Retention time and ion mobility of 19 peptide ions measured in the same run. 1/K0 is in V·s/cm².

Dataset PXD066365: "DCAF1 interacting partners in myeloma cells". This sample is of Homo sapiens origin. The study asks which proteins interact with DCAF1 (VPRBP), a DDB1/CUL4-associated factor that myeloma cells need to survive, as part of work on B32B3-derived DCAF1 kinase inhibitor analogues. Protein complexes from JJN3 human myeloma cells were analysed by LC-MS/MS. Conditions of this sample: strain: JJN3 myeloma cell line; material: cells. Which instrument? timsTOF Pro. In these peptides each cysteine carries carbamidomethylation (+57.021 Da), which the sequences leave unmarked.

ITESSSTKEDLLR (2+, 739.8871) RT 43.0 min; 1/K0 = 1.024
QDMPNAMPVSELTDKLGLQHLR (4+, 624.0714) RT 94.6 min; 1/K0 = 0.890
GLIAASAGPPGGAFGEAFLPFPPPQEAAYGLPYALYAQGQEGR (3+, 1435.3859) RT 115.1 min; 1/K0 = 1.234
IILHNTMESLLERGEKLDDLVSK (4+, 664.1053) RT 95.5 min; 1/K0 = 0.881
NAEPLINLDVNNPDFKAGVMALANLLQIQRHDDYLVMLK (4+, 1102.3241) RT 116.0 min; 1/K0 = 1.230
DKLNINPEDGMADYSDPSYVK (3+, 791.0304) RT 80.0 min; 1/K0 = 0.907
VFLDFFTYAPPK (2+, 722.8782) RT 104.7 min; 1/K0 = 1.004
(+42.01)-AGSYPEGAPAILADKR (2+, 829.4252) RT 74.3 min; 1/K0 = 1.111
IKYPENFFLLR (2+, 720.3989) RT 90.2 min; 1/K0 = 0.993
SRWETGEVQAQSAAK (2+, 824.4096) RT 40.7 min; 1/K0 = 1.042
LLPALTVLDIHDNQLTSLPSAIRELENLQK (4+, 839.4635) RT 112.1 min; 1/K0 = 0.914
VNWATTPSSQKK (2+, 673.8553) RT 35.3 min; 1/K0 = 0.952
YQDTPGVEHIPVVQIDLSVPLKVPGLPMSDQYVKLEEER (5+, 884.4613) RT 107.2 min; 1/K0 = 1.057
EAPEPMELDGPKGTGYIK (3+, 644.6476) RT 66.8 min; 1/K0 = 0.828
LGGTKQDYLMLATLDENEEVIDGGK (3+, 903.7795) RT 96.1 min; 1/K0 = 1.005
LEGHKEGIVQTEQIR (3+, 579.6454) RT 40.2 min; 1/K0 = 0.807
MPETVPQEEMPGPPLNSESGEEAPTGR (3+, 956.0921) RT 80.1 min; 1/K0 = 0.964
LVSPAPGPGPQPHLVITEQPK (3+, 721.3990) RT 69.1 min; 1/K0 = 0.899
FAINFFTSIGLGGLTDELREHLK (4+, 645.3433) RT 112.1 min; 1/K0 = 0.891